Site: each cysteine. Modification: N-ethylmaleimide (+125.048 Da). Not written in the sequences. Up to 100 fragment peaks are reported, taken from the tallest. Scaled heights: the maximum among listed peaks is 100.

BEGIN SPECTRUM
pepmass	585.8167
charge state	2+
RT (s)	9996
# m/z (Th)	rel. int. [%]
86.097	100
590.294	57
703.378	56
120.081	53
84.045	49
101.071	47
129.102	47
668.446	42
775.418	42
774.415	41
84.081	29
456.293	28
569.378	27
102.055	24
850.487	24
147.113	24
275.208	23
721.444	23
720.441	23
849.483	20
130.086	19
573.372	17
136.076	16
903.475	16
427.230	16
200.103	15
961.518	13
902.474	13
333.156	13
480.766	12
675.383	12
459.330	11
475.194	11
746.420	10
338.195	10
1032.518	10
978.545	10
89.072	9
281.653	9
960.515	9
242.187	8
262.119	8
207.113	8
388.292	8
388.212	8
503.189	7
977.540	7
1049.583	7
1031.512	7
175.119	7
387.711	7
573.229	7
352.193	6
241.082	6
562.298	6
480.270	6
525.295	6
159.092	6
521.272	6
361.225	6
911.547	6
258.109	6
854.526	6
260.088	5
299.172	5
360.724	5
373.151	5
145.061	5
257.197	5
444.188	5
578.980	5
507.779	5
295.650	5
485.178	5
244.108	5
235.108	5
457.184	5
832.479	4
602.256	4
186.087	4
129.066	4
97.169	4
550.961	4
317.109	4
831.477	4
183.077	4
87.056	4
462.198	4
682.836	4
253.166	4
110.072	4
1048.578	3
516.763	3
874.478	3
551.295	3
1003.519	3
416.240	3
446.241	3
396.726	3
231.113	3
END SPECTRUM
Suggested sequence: SGDGWVLPALR
Certainty: 99%
Formula: C53H83N15O15
Calculated monoisotopic mass: 1169.6193 Da
Precursor error: -0.4 ppm
Precursor neutral mass: 1169.619 Da
Stretches of unproven order: S1-G2, P8-L10
Interpreted peaks: 86.097 -> immonium L/I; 145.061 -> b2; 159.092 -> immonium W; 175.119 -> y1; 260.088 -> b3; 317.109 -> b4; 456.293 -> y4; 475.194 -> a5; 485.178 -> b5-H2O; 503.189 -> b5; 569.378 -> y5; 602.256 -> b6; 668.446 -> y6; 854.526 -> y7; 911.547 -> y8

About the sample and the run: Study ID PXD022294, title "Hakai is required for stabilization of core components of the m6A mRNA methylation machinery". The sample originates from Drosophila melanogaster. The sample: strain: S2R+; material: cells; genotype: control knockdown (lacZ dsRNA). The protease here was trypsin. Run on Q Exactive Plus, fragmented with HCD.